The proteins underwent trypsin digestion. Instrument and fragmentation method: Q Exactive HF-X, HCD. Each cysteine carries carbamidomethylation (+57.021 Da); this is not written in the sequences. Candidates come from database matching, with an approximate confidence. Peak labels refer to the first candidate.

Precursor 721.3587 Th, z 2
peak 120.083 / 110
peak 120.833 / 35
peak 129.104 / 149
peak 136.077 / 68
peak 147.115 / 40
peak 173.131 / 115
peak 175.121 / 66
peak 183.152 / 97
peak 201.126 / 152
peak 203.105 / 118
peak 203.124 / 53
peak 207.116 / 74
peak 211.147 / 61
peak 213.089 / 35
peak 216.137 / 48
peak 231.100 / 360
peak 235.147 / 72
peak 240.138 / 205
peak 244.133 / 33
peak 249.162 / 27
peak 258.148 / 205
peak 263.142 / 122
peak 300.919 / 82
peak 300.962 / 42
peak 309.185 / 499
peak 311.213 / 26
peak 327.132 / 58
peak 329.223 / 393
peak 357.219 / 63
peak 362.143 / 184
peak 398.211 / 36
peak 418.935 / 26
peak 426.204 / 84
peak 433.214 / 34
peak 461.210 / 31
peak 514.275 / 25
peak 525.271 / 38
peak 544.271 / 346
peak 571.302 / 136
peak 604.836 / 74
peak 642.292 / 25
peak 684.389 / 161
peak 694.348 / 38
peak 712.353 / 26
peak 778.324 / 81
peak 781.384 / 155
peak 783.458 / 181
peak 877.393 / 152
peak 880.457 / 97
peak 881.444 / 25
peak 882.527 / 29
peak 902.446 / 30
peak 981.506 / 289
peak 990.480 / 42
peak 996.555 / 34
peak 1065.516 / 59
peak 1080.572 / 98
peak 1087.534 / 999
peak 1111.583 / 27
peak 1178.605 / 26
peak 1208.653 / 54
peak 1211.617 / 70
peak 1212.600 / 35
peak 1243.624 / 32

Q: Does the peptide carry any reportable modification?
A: Modifications to report: none.

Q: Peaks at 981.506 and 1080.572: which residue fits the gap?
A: The peaks are 99.066 apart, matching valine (V) with residue mass 99.068.

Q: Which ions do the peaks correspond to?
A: y1 +K = 147.115, y6 = 694.348, y7 +S = 781.384, y8 +V = 880.457, y9 +T = 981.506, y10 +V = 1080.572, y11 +M = 1211.617, b2 +TE = 231.100, b3 +M = 362.143, b4 +V = 461.210, y1-H2O = 129.104, y3-H2O = 329.223, b2-H2O = 213.089, a2 = 203.105, a4 = 433.214, prec-H2O²⁺ = 712.353

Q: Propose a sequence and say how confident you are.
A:
1) TEMVTVSTDMSLK: 0.99

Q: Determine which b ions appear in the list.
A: b2, b3 and b4.

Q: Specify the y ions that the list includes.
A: y1, y6, y7, y8, y9, y10 and y11.

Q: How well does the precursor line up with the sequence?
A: Taking 721.3493 as the calculated m/z, the error equals +13.1 ppm.